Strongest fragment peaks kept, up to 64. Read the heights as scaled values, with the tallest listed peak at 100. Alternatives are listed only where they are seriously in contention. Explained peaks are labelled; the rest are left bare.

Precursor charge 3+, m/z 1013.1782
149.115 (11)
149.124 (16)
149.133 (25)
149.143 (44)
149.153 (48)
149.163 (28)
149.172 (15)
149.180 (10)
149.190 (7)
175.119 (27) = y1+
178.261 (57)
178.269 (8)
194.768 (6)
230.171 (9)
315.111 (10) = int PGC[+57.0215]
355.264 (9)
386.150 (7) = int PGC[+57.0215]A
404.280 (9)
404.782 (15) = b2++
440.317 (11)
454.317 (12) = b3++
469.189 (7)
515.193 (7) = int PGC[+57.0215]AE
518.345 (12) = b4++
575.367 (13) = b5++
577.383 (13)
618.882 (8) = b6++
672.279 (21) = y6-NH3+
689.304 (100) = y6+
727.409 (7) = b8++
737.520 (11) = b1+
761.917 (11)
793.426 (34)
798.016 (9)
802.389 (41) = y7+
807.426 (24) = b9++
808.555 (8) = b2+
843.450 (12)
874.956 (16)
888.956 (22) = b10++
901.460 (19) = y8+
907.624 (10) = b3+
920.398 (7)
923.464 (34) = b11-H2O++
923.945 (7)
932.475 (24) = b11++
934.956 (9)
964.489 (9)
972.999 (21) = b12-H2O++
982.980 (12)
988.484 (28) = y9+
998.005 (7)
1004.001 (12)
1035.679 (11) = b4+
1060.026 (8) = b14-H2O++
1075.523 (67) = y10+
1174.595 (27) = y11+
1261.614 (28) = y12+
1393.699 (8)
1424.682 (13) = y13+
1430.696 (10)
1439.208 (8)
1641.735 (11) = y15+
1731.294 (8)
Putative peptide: [+304.2071]-K[+304.2071]AVQNSC[+57.0215]GC[+57.0215]YSVSSVLPGC[+57.0215]AER
Estimated probability: 0.99
Mods: a TMTpro tag on the N-terminus, a TMTpro tag on K1, carbamidomethylation on C7, carbamidomethylation on C9 and carbamidomethylation on C19; Chemical formula: C114[13C]14H211N33[15N]4O41S3; Mass error: +1.7 ppm; Bond coverage: 17 of 21; Measured neutral mass: 3036.513 Da; Residues the ladder does not order: P17-E21

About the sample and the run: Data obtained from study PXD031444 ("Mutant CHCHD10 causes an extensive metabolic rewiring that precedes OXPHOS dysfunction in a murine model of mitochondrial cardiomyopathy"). Taxonomy: Mus musculus. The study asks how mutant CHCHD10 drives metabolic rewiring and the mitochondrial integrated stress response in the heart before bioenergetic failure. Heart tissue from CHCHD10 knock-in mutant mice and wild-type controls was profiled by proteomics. The sample: material: heart. Digest: trypsin. Instrument and fragmentation method: Orbitrap Fusion Lumos, HCD.